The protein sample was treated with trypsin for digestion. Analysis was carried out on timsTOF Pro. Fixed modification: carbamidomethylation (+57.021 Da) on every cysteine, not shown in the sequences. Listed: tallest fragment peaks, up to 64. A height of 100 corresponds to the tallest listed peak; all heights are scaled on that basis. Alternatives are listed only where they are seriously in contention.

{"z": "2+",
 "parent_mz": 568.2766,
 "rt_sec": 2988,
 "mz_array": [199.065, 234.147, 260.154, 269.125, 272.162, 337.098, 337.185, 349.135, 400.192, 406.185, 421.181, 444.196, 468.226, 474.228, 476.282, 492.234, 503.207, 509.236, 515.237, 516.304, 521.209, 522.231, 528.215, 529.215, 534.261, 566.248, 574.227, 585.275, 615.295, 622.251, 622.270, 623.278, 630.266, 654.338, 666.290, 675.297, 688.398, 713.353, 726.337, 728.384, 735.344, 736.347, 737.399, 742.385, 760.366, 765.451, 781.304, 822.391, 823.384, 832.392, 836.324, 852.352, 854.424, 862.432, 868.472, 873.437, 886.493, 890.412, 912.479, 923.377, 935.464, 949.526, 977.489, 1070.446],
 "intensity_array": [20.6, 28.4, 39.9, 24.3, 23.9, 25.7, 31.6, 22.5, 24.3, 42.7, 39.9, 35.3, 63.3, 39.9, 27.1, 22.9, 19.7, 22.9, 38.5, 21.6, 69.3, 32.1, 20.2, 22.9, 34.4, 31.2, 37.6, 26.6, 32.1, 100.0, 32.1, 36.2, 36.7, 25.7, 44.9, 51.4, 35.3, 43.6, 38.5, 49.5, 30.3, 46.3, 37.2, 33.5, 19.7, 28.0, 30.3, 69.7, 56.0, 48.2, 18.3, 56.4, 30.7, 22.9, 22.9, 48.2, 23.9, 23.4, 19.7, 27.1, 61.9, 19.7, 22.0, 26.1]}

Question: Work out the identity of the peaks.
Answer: 406.185 y3 | 468.226 y8^2+ | 503.207 y4-H2O | 521.209 y4 | 622.270 y5 | 735.344 y6 | 822.391 y7 | 935.464 y8

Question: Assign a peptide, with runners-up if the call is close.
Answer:
* AELSITDACR - secure, 99%

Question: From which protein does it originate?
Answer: Bifunctional protein gal10 (gal10, Q9HDU3), residues 326 to 335.

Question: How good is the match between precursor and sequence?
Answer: Expected m/z 568.2742; deviation +4.2 ppm.

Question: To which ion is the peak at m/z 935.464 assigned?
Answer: The signal at m/z 935.464 is annotated y8: the last 8 residues (LSITDACR), charge 1+.

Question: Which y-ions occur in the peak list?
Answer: y3, y4, y5, y6, y7 and y8.